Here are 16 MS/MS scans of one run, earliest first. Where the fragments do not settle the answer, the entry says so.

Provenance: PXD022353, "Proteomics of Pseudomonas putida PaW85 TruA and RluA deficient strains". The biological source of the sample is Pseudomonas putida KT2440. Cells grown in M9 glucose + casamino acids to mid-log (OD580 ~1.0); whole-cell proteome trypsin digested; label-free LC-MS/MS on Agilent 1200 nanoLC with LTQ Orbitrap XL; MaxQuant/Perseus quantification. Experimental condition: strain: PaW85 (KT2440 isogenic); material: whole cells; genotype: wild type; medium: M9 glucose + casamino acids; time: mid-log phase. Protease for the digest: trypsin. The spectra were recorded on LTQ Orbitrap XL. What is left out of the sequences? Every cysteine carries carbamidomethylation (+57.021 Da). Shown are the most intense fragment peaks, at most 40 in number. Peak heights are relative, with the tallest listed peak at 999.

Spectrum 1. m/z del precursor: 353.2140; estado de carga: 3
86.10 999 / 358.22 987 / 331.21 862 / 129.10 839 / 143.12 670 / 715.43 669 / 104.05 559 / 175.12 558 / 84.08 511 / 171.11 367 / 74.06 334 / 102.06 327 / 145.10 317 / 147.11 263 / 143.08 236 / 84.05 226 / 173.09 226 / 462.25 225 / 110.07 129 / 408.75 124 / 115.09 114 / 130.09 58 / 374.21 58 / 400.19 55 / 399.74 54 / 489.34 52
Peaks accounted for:
mz,ion
147.11,y1 +K
74.06,y1^2+
489.34,y4 +TIK
715.43,y6 +PE
358.22,y6^2+
408.75,y7^2+ +T
171.11,b2 +VA
129.10,y1-H2O
130.09,y1-NH3
399.74,y7-H2O^2+
143.12,a2
115.09,int AA-CO
143.08,int AA
145.10,int AT-CO
173.09,int AT
84.05,Imm-E-H2O
84.08,Imm-K-NH3
86.10,Imm-L/I
102.06,Imm-E
Best match: VAATPETIKK, probability 0.99
Backbone bonds with an ion: 5 of 9
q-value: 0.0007
Source protein: NAD(P) transhydrogenase subunit alpha part 1 (pntAA, A0A140FVX4)
Residues: 16-25
Species: Pseudomonas putida
Residues whose order the peaks leave open: V1-A2, P5-E6, T7-K9

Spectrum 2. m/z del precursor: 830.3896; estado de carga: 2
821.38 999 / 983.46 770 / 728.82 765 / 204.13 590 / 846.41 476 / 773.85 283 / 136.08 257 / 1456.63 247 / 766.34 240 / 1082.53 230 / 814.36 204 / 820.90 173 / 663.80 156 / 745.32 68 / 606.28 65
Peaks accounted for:
mz,ion
204.13,y2 +GK
846.41,y8
983.46,y9 +H
1082.53,y10 +V
663.80,y12^2+ +DE
745.32,y13^2+ +Y
773.85,y14^2+ +G
814.36,b7
1456.63,b13
728.82,b13^2+
821.38,p-H2O^2+
136.08,Imm-Y
Best match: LGYDEVHNARGEDGK, probability 0.99
Backbone bonds with an ion: 7 of 14
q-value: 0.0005
Source protein: Outer membrane porin F (oprF, Q88L46)
Residues: 70-84
Species: Pseudomonas putida
Residues whose order the peaks leave open: D4-E5, N8-D13, G14-K15

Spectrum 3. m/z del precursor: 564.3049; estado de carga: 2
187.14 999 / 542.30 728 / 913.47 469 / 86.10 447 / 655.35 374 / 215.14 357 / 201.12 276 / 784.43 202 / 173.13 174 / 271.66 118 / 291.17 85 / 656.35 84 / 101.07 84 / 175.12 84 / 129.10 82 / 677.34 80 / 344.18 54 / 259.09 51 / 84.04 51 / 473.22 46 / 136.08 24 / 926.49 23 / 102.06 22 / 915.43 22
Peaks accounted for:
mz,ion
175.12,y1 +R
542.30,y5
271.66,y5^2+
784.43,y7 +EL
913.47,y8 +E
215.14,b2 +TL
344.18,b3 +E
473.22,b4 +E
187.14,a2
259.09,int EE
84.04,Imm-E-H2O
86.10,Imm-L/I
101.07,Imm-Q
102.06,Imm-E
Best match: TLEELPQAAR, probability 0.99
Backbone bonds with an ion: 5 of 9
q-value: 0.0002
Source protein: Adenylosuccinate synthetase (purA, Q88DD8)
Residues: 387-396
Species: Pseudomonas putida
Residues whose order the peaks leave open: T1-L2, P6-A9

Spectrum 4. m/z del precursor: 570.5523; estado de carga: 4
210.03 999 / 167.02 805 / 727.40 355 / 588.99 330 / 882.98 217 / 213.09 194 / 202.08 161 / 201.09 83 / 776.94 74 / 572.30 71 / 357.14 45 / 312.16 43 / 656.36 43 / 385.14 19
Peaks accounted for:
mz,ion
727.40,y12^2+
776.94,y13^2+ +V
882.98,y15^2+ +PD
588.99,y15^3+
202.08,b2 +SN
385.14,b4-NH3
312.16,int PDV
Best match: SNAELPDVPTKEVQRPELEK, probability 0.60

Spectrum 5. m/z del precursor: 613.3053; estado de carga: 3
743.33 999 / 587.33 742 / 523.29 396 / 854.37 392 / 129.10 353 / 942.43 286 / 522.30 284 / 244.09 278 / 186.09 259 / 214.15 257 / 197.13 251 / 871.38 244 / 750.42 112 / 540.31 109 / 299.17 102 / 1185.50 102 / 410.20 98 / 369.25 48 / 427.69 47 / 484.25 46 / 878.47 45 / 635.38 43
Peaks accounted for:
mz,ion
484.25,y4
743.33,y7 +GSD
871.38,y8 +Q
942.43,y9 +A
1185.50,y11 +DQ
540.31,b5
129.10,y1-H2O
854.37,y8-NH3
427.69,y8-NH3^2+
410.20,b4-NH3
522.30,b5-H2O
523.29,b5-NH3
635.38,b6-H2O
750.42,b7-H2O
878.47,b8-H2O
214.15,a2
186.09,int AN
244.09,int DQ
299.17,int LAN
Best match: QLANLLDQAQGSDEHAK, probability 0.90
Backbone bonds with an ion: 6 of 16
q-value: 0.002
Source protein: Glutamate--cysteine ligase (gshA, Q88R90)
Residues: 412-428
Species: Pseudomonas putida
Residues whose order the peaks leave open: Q1-L5, D7-Q8, G11-D13, E14-K17

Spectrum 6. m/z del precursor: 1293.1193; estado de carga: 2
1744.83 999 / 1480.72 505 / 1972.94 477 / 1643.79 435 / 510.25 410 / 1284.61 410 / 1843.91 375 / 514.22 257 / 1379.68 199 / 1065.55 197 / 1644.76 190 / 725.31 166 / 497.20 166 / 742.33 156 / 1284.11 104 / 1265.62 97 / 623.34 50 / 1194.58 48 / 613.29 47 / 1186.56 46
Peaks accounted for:
mz,ion
510.25,y4
623.34,y5 +I
1065.55,y9
1194.58,y10 +E
1265.62,y11 +A
1379.68,y12 +N
1480.72,y13 +T
1643.79,y14 +Y
1744.83,y15 +T
1843.91,y16 +V
1972.94,y17 +E
1186.56,y21^2+
514.22,b5
613.29,b6 +V
742.33,b7 +E
497.20,b5-NH3
725.31,b7-NH3
1284.11,p-H2O^2+
1284.61,p-NH3^2+
Best match: VNGNEVEVTYTNAEGEQKITFDK, probability 0.99
Backbone bonds with an ion: 13 of 22
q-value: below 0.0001
Residues whose order the peaks leave open: V1-N2, G3-E5, G15-K18, T20-K23

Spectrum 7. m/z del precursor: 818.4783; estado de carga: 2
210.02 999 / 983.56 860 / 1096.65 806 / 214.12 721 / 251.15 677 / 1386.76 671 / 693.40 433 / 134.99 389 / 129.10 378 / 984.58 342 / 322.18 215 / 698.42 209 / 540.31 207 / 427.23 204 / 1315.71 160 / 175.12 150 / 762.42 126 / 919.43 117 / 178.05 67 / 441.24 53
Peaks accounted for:
mz,ion
698.42,y6
983.56,y9 +GLD
1096.65,y10 +I
214.12,b2 +VN
427.23,b4 +VN
540.31,b5 +I
129.10,y1-H2O
693.40,b7-NH3
441.24,int NVNI
Best match: VNVNIIGLDGRPQLK, probability 0.90
Backbone bonds with an ion: 5 of 14
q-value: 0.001
Source protein: DNA topoisomerase 4 subunit A (parC, Q88DB5)
Residues: 334-348
Species: Pseudomonas putida
Residues whose order the peaks leave open: V1-N2, V3-N4, G7-D9, G10-K15

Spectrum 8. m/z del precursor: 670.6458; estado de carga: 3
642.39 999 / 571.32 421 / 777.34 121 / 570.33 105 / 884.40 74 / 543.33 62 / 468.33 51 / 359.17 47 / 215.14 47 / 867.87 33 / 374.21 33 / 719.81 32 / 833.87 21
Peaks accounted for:
mz,ion
374.21,y3 +AQR
777.34,y13^2+
833.87,y14^2+ +I
884.40,y15^2+ +T
215.14,a2
Best match: ELTIDEAGFEREMDAQR, probability 0.90
Backbone bonds with an ion: 4 of 16
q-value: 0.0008
Source protein: Alanine--tRNA ligase (alaS, Q88EI8)
Residues: 415-431
Species: Pseudomonas putida
Residues whose order the peaks leave open: E1-L2, D5-D14, A15-R17

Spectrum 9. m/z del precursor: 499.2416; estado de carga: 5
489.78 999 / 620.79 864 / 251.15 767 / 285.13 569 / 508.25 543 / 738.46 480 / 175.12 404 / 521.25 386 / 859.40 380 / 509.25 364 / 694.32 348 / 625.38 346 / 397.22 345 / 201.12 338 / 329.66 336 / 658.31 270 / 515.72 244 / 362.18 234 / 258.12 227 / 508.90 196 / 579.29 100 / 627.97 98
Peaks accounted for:
mz,ion
175.12,y1 +R
521.25,y4 +QSM
658.31,y5 +H
329.66,y5^2+
515.72,y9^2+
620.79,y11^2+ +PL
694.32,y12^2+ +F
508.90,y13^3+ +H
251.15,b2 +HL
508.25,b4 +EQ
579.29,b5 +A
362.18,b3-H2O
285.13,int FH
Best match: HLEQAELFHFPLDDAAHQSMR, probability 0.99
Backbone bonds with an ion: 10 of 20
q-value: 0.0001
Source protein: Cell division protein ZapE (zapE, Q88NA0)
Residues: 205-225
Species: Pseudomonas putida
Residues whose order the peaks leave open: H1-L2, E3-Q4, E6-F8, P11-L12, D13-A16, Q18-M20

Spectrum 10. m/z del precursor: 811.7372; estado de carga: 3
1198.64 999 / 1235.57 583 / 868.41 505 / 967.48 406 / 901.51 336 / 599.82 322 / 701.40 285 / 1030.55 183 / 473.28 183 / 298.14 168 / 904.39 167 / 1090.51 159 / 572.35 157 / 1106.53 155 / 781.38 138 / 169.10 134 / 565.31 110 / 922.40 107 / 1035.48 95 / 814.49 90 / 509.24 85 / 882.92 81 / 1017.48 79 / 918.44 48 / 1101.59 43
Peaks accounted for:
mz,ion
473.28,y4
572.35,y5 +V
701.40,y6 +E
814.49,y7 +L
901.51,y8 +S
1030.55,y9 +E
1101.59,y10 +A
1198.64,y11 +P
599.82,y11^2+
922.40,b9
1035.48,b10 +L
1106.53,b11 +A
1235.57,b12 +E
904.39,b9-H2O
1017.48,b10-H2O
509.24,b10-H2O^2+
169.10,int PA
298.14,int AEP
Best match: EANHPTNASLAEPAESLEVALNR, probability 0.99
Backbone bonds with an ion: 11 of 22
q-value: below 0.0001
Source protein: HDOD domain-containing protein (PP_4906, Q88DC1)
Residues: 68-90
Species: Pseudomonas putida
Residues whose order the peaks leave open: E1-S9, A20-R23

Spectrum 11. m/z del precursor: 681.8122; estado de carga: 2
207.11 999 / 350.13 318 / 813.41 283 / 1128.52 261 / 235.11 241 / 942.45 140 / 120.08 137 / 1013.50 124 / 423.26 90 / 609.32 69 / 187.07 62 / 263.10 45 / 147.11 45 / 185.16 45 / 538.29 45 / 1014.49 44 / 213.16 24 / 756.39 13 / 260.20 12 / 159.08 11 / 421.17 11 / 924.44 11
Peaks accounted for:
mz,ion
147.11,y1 +K
260.20,y2 +L
423.26,y3 +Y
538.29,y4 +D
609.32,y5 +A
756.39,y6 +F
813.41,y7 +G
942.45,y8 +E
1013.50,y9 +A
1128.52,y10 +D
235.11,b2 +SF
350.13,b3 +D
421.17,b4 +A
924.44,y8-H2O
207.11,a2
159.08,int DA-CO
187.07,int DA
263.10,int FD
120.08,Imm-F
Best match: SFDAEGFADYLK, probability 0.99
Backbone bonds with an ion: 10 of 11
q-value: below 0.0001
Source protein: Enolase (eno, Q88MF9)
Residues: 266-277
Species: Pseudomonas putida
Residues whose order the peaks leave open: S1-F2

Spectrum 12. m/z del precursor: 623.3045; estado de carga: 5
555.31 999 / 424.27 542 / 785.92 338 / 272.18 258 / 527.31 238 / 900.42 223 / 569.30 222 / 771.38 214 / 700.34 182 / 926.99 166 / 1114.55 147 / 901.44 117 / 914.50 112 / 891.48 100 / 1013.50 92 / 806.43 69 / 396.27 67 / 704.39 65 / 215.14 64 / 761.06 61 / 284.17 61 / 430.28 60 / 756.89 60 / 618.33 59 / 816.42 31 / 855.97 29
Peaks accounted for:
mz,ion
284.17,y2 +HK
569.30,y5 +GVE
700.34,y6 +M
771.38,y7 +A
900.42,y8 +E
1013.50,y9 +L
1114.55,y10 +T
424.27,b4
555.31,b5 +M
816.42,b8 +FGG
396.27,a4
527.31,a5
215.14,int LT
Best match: RVPAMFGGPWDAHGQMFLTLEAMGVEHK, probability 0.90
Backbone bonds with an ion: 10 of 27
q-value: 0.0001
Source protein: Thiol:disulfide interchange protein (dsbA, Q88RK2)
Residues: 82-109
Species: Pseudomonas putida
Residues whose order the peaks leave open: R1-A4, F6-G8, P9-L18, G24-E26, H27-K28

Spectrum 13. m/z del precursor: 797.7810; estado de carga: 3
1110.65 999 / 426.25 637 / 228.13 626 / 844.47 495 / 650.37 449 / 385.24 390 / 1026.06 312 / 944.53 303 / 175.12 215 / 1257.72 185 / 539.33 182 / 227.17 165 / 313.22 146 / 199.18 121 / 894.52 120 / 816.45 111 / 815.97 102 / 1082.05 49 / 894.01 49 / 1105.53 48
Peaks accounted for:
mz,ion
175.12,y1 +R
650.37,y5
1110.65,y9
1257.72,y10 +F
815.97,y13^2+ +PYL
844.47,y14^2+ +G
894.01,y15^2+ +V
944.53,y16^2+ +T
1026.06,y17^2+ +Y
228.13,b3 +VGA
199.18,int LI-CO
227.17,int LI
Best match: VGAIYTVGPYLFPHLIPQLHR, probability 0.99
Backbone bonds with an ion: 10 of 20
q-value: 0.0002
Source protein: Oxidative and nitrosative stress transcriptional dual regulator (oxyR, Q88C74)
Residues: 95-115
Species: Pseudomonas putida
Residues whose order the peaks leave open: V1-A3, P9-L11, P13-I16, P17-H20

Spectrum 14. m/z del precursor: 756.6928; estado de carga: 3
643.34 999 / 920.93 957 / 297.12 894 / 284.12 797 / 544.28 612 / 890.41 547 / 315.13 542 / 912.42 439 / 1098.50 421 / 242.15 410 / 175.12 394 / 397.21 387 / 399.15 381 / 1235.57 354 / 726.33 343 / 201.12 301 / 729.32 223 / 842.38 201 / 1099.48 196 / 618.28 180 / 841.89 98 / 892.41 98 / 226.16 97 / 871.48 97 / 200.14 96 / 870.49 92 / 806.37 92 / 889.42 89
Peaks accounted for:
mz,ion
175.12,y1 +R
912.42,y7
1098.50,y8 +W
1235.57,y9 +H
618.28,y9^2+
806.37,y13^2+
841.89,y14^2+ +A
892.41,y15^2+ +T
920.93,y16^2+ +G
315.13,b3 +EAN
726.33,y11-H2O^2+
297.12,b3-H2O
Best match: EANLGTAAAAYHWMSELYNR, probability 0.90
Backbone bonds with an ion: 9 of 19
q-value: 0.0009
Source protein: Nucleotide pyrophosphatase (PP_1725, Q88M49)
Residues: 95-114
Species: Pseudomonas putida
Residues whose order the peaks leave open: E1-N3, A8-Y11, M14-N19

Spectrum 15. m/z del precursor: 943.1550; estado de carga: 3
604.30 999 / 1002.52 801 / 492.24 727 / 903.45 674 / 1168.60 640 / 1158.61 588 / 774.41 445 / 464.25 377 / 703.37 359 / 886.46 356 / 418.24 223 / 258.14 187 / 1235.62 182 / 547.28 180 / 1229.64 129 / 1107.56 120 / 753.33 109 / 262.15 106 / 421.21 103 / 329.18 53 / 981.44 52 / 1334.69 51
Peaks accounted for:
mz,ion
262.15,y2 +SR
418.24,y4 +GV
547.28,y5 +E
604.30,y6 +G
703.37,y7 +V
774.41,y8 +A
903.45,y9 +E
1002.52,y10 +V
1158.61,y12 +GV
1229.64,y13 +A
1168.60,y25^2+
258.14,b3 +SGL
421.21,b4 +Y
492.24,b5 +A
886.46,b9
464.25,a5
329.18,int GLGT
Best match: SGLYAPPSLPSGLGTEAAGVVEAVGEGVSR, probability 0.90
Backbone bonds with an ion: 14 of 29
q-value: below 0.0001
Source protein: NADPH:quinone reductase (qor-I, Q88RQ7)
Residues: 49-78
Species: Pseudomonas putida
Residues whose order the peaks leave open: S1-L3, P6-L9, P10-A17, G19-V20, G27-V28, S29-R30

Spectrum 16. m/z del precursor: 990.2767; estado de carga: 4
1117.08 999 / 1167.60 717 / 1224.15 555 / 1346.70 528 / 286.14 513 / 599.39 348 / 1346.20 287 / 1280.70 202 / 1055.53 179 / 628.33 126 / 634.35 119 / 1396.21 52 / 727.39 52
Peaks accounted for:
mz,ion
599.39,y5
1117.08,y19^2+
1167.60,y20^2+ +T
1224.15,y21^2+ +L
1280.70,y22^2+ +I
1346.20,y23^2+ +M
286.14,b3 +VAD
628.33,b7
727.39,b8 +V
1055.53,b12
1346.70,y23^2+ M+1
Best match: VADVATAVAAADLVMILTPDEFQGALYKNEIEPNIKK, probability 0.90
Backbone bonds with an ion: 10 of 36
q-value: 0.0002
Source protein: Ketol-acid reductoisomerase (NADP(+)) (ilvC, Q88DZ0)
Residues: 63-99
Species: Pseudomonas putida
Residues whose order the peaks leave open: V1-D3, V4-A7, A9-D12, L13-V14, P19-E32, P33-K37